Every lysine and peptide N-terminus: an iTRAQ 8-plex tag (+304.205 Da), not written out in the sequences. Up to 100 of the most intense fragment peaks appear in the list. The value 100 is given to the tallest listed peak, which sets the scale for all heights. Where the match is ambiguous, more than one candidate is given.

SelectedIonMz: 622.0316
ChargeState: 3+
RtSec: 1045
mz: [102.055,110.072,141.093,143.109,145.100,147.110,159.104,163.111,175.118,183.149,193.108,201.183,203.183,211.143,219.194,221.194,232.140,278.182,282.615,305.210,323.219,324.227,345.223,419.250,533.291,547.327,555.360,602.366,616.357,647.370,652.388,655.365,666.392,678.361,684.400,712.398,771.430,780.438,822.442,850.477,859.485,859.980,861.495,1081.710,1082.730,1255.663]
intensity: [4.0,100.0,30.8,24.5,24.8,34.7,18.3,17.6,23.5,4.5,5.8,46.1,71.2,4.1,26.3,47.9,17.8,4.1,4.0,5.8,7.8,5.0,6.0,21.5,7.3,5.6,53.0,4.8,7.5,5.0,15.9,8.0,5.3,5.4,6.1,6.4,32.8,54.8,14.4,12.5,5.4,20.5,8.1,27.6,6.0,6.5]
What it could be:
  NNQKSEPLIGR (99%)
Modified residues: only the fixed ones
Theoretical neutral mass: 1863.0788 Da
Error: -3.1 ppm
Matched intensity: 25%
Bond coverage: 9 of 10
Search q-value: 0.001
Identified fragments: imm. E at 102.055; y(1)+ at 175.118; y(2)+ at 232.140; y(5)++ at 278.182; cleaved tag at 305.210; internal PLI at 324.227; y(3)+ at 345.223; b(1)+ at 419.250; b(2)+ at 533.291; b(4)++ at 547.327; y(5)+ at 555.360; y(8)++ at 602.366; parent-NH3+++ at 616.357; b(6)++ at 655.365; y(9)++ at 666.392; y(6)+ at 684.400; y(7)+ at 771.430

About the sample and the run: The study asks how obesity changes the protein cargo of circulating small extracellular vesicles (sEVs) and how this affects breast cancer. Plasma sEVs from C57BL/6 mice fed a high fat diet or a matched control diet (4 female and 4 male each) were profiled by iTRAQ 8-plex quantitative proteomics, with all groups pooled into one labelled mixture. Sample details: organism: Mus musculus; strain: C57BL/6; material: circulating small extracellular vesicles from blood; extract: ultracentrifugation-purified small extracellular vesicles, tryptic peptides; diet: control diet and high fat diet samples mixed (iTRAQ). Proteolysis was carried out with trypsin. Measurements were performed with Q Exactive as the instrument.